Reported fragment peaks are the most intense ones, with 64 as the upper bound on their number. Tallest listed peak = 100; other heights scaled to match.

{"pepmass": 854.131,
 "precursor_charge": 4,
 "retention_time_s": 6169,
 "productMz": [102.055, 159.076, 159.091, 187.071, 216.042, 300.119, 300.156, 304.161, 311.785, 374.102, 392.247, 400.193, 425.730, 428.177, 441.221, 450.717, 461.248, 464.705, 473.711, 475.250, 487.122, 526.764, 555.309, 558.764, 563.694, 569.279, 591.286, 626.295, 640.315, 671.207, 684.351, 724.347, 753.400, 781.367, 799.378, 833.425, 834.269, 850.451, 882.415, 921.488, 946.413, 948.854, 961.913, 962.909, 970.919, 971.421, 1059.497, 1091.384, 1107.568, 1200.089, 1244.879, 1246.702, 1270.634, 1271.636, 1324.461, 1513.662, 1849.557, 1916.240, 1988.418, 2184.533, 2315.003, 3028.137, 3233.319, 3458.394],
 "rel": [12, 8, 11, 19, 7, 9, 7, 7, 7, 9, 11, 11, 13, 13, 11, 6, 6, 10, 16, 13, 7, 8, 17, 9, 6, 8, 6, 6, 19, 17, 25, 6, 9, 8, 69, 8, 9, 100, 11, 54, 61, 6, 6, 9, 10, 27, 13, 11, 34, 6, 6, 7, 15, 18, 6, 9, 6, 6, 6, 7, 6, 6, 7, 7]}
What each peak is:
- 304.161: y2
- 441.221: y3
- 569.279: y4
- 640.315: y5
- 753.400: y6
- 850.451: y7
- 425.730: y7^2
- 921.488: y8
- 461.248: y8^2
- 1107.568: y9
- 1270.634: y10
- 1513.662: y11
- 970.919: y15^2
- 392.247: b1
- 555.309: b2
- 684.351: b3
- 799.378: b4
- 946.413: b5
- 1059.497: b6
- 833.425: y7-NH3
- 961.913: y15-H2O^2
- 781.367: b4-H2O
- 882.415: b5-CH4SO
- 159.076: int GE-CO
- 187.071: int GE
- 300.119: int PSD
- 300.156: int IGE
- 428.177: int PSDQ
- 487.122: int DQY(+79.97)
- 671.207: int PSDQY(+79.97)
- 834.269: int PSDQY(+79.97)Y
- 102.055: imm(E)
- 159.091: imm(W)
- 216.042: imm(Y(ph))
- 1271.636: y10 13C
Top hit: (+304.21)-SYEDM(+15.99)IGEEVPSDQY(+79.97)YWAPLAQHER - very high, 98%
PTMs: a TMTpro tag on the N-terminus, oxidation on M5 and phosphorylation on Y15 | Calculated mass: 3412.4920 Da | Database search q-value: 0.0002 | Protein match: Catenin delta-1 (CTNND1, O60716) | Position in protein: 320-344 | Neutral mass: 3412.495 Da

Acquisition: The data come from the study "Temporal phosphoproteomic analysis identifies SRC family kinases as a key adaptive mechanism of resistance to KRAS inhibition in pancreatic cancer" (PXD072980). Sample origin: Homo sapiens. The study asks how KRAS-mutant pancreatic cancer cells adapt to (K)RAS inhibitors, using temporal phosphotyrosine profiling after treatment of cell lines and patient-derived models. Treatment time points are multiplexed with TMT, so each run holds several conditions of one model. Sample conditions: strain: SU.86.86; material: pancreatic cancer cells. Enzyme: trypsin. Instrument used: Orbitrap Exploris 480. Fragmentation used: HCD.